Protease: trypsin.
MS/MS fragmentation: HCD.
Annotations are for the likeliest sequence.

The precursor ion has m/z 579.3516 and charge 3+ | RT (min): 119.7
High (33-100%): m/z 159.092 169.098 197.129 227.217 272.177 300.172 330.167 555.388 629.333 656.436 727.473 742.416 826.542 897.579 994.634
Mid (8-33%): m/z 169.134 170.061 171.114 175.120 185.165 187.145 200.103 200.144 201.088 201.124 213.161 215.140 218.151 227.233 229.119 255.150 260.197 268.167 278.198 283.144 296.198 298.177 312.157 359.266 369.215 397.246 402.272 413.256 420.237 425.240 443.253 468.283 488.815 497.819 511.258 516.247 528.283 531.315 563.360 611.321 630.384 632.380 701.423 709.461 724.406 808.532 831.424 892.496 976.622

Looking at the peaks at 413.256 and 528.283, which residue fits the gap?
Here the gap is 115.027, a match for aspartate (D) with its residue mass of 115.027.

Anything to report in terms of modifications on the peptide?
No, none to report.

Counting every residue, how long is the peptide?
16 residues in total.

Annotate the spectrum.
y2 +LK (260.197); y3 +V (359.266); y5 +PV (555.388); y5++ (278.198); y6 +T (656.436); y7 +A (727.473); y8 +V (826.542); y9 +A (897.579); y10 +P (994.634); y10++ (497.819); b2 +WL (300.172); b3 +L (413.256); b4 +D (528.283); b5 +T (629.333); b6 +L (742.416); y7-H2O (709.461); y8-H2O (808.532); y10-H2O (976.622); y10-H2O++ (488.815); b5-H2O (611.321); b6-H2O (724.406); b8-H2O (892.496); a2 (272.177); int PA (169.098); int PV-CO (169.134); int AV (171.114); int VL-CO (185.165); int TL-CO (187.145); int PV (197.129); int LD-CO (201.124); int VL (213.161); int TL (215.140); int LD (229.119); int PAV (268.167); int PVV (296.198); int TPV (298.177); int LDT-H2O (312.157); int LDT (330.167); int VATP (369.215); int TPVV (397.246); int LLDT (443.253); immonium W (159.092)

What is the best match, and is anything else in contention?
WLLDTLPAVATPVVLK, probability 99%

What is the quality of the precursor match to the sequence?
With a calculated m/z of 579.3501, the error comes to +2.6 ppm.

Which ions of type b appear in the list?
b2, b3, b4, b5 and b6.